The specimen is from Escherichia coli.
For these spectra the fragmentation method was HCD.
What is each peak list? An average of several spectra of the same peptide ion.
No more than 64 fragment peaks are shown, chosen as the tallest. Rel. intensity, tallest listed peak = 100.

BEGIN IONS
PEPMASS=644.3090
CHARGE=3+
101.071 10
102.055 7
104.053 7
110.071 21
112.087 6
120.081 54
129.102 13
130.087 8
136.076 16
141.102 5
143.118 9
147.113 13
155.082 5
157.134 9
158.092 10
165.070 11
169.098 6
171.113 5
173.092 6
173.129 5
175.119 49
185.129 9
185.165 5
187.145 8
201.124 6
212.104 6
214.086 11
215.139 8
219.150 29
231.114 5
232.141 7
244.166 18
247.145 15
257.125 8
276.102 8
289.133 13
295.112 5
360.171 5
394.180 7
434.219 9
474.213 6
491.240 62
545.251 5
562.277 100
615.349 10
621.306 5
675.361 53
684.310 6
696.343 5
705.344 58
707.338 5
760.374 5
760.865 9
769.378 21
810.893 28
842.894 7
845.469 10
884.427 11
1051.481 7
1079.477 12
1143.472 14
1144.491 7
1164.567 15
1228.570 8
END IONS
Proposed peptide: VFM(+15.99)QPASEGTGIIAGGAMR + a sodium ion in place of a proton (+21.982 Da) (site open) - confident, 99%
Species: Escherichia coli
Annotated peaks: 101.071 imm. Q, 104.053 imm. M, 112.087 imm. R-NH3, 120.081 imm. F, 141.102 int PA-CO, 143.118 int GI-CO, 157.134 int IA-CO, 158.092 y1-NH3, 169.098 int PA, 171.113 int GI, 175.119 y1, 185.129 int IA, 219.150 a2, 247.145 b2, 257.125 int AGGA, 276.102 int M(+15.99)Q, 289.133 y2-NH3, 295.112 int FM(+15.99), 360.171 y3-NH3, 394.180 b3, 434.219 y4, 474.213 y5-NH3, 491.240 y5, 545.251 y6-NH3, 562.277 y6, 621.306 y13^2, 675.361 y7, 696.343 y15-H2O^2, 705.344 y15^2, 760.374 y16-H2O^2, 760.865 y16-NH3^2, 769.378 y16^2, 810.893 y17-CH4SO^2, 842.894 y17^2, 845.469 y9, 1079.477 b11-CH4SO, 1143.472 b11, 1144.491 b11 isotope